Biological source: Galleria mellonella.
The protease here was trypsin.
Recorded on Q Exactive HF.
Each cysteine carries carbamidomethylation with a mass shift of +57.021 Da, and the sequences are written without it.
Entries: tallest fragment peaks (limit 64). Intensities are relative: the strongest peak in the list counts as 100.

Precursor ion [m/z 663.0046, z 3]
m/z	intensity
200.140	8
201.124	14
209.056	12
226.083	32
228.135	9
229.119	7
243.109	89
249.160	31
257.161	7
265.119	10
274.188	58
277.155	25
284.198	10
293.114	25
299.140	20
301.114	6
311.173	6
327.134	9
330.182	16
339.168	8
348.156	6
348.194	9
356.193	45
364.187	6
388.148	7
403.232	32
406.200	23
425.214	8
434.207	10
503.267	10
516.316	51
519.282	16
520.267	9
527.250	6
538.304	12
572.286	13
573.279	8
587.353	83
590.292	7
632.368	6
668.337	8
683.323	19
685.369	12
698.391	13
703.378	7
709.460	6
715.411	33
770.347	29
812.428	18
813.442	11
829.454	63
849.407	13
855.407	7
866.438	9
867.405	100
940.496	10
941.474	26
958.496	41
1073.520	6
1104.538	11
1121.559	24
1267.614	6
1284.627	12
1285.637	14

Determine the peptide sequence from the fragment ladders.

The precursor sits at m/z 663.0046 with charge 3+, so the neutral mass is 1985.992 Da.

y series, read from the C-terminus, starting from water plus a proton (19.018):
y2 274.188: +255.170 = perhaps R + V (order unknown)
y3 403.232: +129.044 = E
y4 516.316: +113.084 = L/I
y5 587.353: +71.037 = A
y6 715.411: +128.058 = Q
y7 829.454: +114.043 = N
y8 958.496: +129.042 = E
y9 1121.559: +163.063 = Y
y10 1284.627: +163.068 = Y
Delta (MH+ - last y): 702.37 = residues not identified by this step

Starting from a proton (1.007), the b series reads from the N-terminus:
b2 243.109: +242.102 = perhaps N + Q (order unknown)
b3 356.193: +113.084 = L/I
b4 503.267: +147.074 = F
b5 590.292: +87.025 = S
b6 703.378: +113.086 = L/I
b7 866.438: +163.060 = Y

Together the steps give <gap 242.102>LFSLYYENQALE<gap 255.170>, with each open stretch written as its mass. Mass does not tell L from I, so L stands for either.

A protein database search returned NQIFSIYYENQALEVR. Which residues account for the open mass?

The gap of 242.102 is NQ, calculated 242.102.
The gap of 255.170 is VR, calculated 255.170.
Total: 1985.985 Da calculated, 1985.992 Da from the precursor.

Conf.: 99%
Explained peaks: 201.124 (SI internal), 226.083 (b2-NH3), 229.119 (EV internal), 243.109 (b2), 249.160 (IY-CO internal), 257.161 (y2-NH3), 265.119 (YE-CO internal), 274.188 (y2), 277.155 (IY internal), 293.114 (YE internal), 299.140 (YY-CO internal), 327.134 (YY internal), 330.182 (IFS-H2O internal), 339.168 (b3-NH3), 348.194 (IFS internal), 356.193 (b3), 364.187 (SIY internal), 403.232 (y3), 503.267 (b4), 516.316 (y4), 527.250 (SIYY internal), 572.286 (b5-H2O), 587.353 (y5), 590.292 (b5), 685.369 (b6-H2O), 698.391 (y6-NH3), 703.378 (b6), 715.411 (y6), 812.428 (y7-NH3), 829.454 (y7), 849.407 (b7-NH3), 866.438 (b7), 940.496 (y8-H2O), 941.474 (y8-NH3), 958.496 (y8), 1104.538 (y9-NH3), 1121.559 (y9), 1284.627 (y10), 1285.637 (y10 isotope)